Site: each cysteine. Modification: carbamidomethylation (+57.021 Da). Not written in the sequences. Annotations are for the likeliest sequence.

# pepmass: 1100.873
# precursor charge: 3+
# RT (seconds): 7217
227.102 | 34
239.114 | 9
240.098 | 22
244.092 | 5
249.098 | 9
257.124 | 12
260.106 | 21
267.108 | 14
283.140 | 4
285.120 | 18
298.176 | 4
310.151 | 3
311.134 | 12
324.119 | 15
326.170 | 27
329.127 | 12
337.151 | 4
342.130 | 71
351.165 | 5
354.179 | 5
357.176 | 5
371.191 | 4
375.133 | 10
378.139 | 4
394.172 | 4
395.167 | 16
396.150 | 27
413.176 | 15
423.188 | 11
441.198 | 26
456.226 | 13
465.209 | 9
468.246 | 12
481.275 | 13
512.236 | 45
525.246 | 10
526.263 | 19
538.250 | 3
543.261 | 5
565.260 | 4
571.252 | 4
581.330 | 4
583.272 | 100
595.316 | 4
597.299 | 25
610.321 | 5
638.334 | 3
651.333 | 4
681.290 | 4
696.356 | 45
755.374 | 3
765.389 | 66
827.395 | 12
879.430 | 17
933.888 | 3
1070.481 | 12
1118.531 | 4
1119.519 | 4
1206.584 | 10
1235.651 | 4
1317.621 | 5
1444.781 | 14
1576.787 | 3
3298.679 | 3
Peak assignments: 227.102 is int PE; 244.092 is int QD; 257.124 is int QQ; 260.106 is int MQ; 267.108 is y2-H2O; 283.140 is int NPA; 285.120 is y2; 324.119 is b3-H2O; 326.170 is int PEV; 342.130 is b3; 354.179 is int NPAA; 371.191 is int LQE; 375.133 is int MQD; 395.167 is y3-H2O; 396.150 is y3-NH3; 413.176 is y3; 423.188 is b4-H2O; 441.198 is b4; 456.226 is int PVMQ; 468.246 is int PEVAA; 481.275 is int PAALQ; 512.236 is b5; 526.263 is y4; 543.261 is int PVMQS; 565.260 is b6-H2O; 581.330 is int PEVAAI; 583.272 is b6; 597.299 is y5; 610.321 is int PAALQE; 696.356 is b7; 765.389 is y7; 827.395 is b8; 879.430 is y8; 1070.481 is b10; 1118.531 is y10-NH3; 1206.584 is y11; 1317.621 is y12-NH3
Assignment: DPEVAAIMQDPVMQSILQQAQQNPAALQEH
How sure: high
Monoisotopic mass: 3299.5915 Da | Matched intensity: 81% | Protein match: Heat shock protein STI1 (STI1, P15705) | Species: Saccharomyces cerevisiae

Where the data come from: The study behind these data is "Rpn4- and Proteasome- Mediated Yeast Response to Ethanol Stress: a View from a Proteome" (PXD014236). Source organism: Saccharomyces cerevisiae. Cells lysed by sonication in ProteaseMAX, reduced, alkylated, trypsin digested, desalted on Oasis HLB. Nano LC C18 (120 min gradient) on Q Exactive HF, DDA top 15. Sample conditions: medium: YPD. Proteolytic enzyme: trypsin. Acquisition was done on Q Exactive HF.